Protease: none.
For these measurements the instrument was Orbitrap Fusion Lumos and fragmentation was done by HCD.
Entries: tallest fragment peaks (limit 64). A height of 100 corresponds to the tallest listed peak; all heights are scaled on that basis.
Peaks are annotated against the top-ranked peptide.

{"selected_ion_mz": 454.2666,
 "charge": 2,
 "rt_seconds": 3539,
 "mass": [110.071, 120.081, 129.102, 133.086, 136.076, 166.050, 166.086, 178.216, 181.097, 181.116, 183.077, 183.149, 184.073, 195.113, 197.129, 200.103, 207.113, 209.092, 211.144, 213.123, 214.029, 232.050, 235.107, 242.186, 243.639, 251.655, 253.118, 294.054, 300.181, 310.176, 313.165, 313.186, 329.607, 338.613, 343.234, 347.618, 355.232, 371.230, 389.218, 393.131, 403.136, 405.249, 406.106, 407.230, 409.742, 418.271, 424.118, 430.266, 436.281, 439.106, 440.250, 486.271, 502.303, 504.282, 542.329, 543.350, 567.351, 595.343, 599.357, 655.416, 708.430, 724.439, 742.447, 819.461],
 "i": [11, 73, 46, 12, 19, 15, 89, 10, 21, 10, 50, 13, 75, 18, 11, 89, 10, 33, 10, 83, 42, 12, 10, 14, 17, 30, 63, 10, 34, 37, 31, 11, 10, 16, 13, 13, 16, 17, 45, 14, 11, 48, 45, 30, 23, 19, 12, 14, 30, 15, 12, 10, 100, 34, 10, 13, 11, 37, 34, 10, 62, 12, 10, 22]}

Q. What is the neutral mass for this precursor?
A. In daltons, 906.519, from (m/z − 1.00728) × 2.

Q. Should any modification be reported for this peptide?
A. No, nothing to report.

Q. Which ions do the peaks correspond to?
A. 166.086 is y1, 253.118 is y2, 595.343 is y5, 708.430 is y6, 200.103 is b2, 313.186 is b3, 542.329 is b5, 655.416 is b6, 742.447 is b7, 235.107 is y2-H2O, 819.461 is y7-NH3, 409.742 is y7-H2O++, 183.077 is b2-NH3, 724.439 is b7-H2O, 343.234 is int. IKT, 430.266 is int. KTLS, 120.081 is immonium F

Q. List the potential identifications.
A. AQIKTLSF
Conf.: 0.99